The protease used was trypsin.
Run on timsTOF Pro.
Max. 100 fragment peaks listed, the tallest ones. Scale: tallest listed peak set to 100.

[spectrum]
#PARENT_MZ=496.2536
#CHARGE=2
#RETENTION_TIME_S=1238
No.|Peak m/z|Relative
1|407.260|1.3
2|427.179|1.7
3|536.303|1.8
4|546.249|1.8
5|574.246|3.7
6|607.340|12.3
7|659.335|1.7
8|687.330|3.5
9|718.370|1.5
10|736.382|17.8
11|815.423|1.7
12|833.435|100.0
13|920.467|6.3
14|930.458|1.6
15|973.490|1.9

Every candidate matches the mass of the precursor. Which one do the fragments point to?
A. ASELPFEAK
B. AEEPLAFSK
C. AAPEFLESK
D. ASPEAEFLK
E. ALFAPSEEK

D = ASPEAEFLK.

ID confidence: 99%
Ions assigned: y(3) = 407.260; y(4) = 536.303; y(5) = 607.340; y(6) = 736.382; y(7) = 833.435; y(8) = 920.467; y(6)-H2O = 718.370; y(7)-H2O = 815.423; PEAE internal = 427.179; PEAEF internal = 574.246; PEAEFL internal = 687.330